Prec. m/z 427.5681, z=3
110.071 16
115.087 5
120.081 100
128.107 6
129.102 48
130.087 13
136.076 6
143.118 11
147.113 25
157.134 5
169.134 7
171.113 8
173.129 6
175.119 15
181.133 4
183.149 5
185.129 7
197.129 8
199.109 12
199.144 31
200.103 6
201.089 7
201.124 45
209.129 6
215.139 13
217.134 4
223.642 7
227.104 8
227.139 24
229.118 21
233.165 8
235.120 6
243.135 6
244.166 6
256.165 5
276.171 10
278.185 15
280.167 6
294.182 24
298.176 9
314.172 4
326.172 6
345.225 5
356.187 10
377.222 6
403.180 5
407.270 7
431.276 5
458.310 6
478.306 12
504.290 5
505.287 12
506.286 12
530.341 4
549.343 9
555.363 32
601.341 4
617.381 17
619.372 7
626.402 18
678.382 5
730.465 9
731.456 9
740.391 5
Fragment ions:
y1	147.113
y2	294.182
y3	407.270
y4	478.306
y5	549.343
y6	678.382
b2	276.171
b3	377.222
y1-18	129.102
y1-17	130.087
int. AAL	256.165
F immonium	120.081
Candidate: FKTPEEAALFK
How sure: very high
Modified residues: none; Protein: E3 SUMO-protein ligase RanBP2 (RANBP2, P49792); Protein positions: 1285-1295; Precursor neutral mass: 1279.682 Da; Order not fixed by the main ion series: F1-K2, P4-E5

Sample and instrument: Sample: Homo sapiens. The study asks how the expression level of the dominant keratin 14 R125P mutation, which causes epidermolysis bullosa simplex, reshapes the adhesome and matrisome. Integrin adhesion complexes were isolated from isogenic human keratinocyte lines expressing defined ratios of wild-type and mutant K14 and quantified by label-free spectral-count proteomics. Sample conditions: material: integrin adhesion complexes from keratinocytes; time: 72 h culture; extract: DTBP-crosslinked integrin adhesion complex isolation, in-gel trypsin digestion. Proteins were proteolysed with trypsin. Tandem mass spectra were obtained on Q Exactive HF.